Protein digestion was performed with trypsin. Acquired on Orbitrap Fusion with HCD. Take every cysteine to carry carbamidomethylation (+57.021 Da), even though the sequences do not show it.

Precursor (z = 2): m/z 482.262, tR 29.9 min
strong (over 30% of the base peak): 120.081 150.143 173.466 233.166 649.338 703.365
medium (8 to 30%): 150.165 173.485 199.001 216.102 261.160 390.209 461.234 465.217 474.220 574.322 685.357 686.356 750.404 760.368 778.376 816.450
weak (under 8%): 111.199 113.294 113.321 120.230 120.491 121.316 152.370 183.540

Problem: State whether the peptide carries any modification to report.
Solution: None to report.

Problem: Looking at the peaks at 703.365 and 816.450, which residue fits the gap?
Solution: They sit 113.085 apart, and that matches leucine or isoleucine (L/I) (residue mass 113.084).

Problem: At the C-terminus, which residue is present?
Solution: The residue is lysine (K).

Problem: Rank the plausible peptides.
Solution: FIELANEK (99%)

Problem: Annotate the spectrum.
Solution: immonium F (120.081), a2 (233.166), b2 (261.160), b3 (390.209), y4 (461.234), b5 (574.322), y6-H2O (685.357), y6 (703.365), y7 (816.450)

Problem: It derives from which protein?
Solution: Eukaryotic translation initiation factor 3 subunit A (tif301, B6K0R9), residues 94 to 101.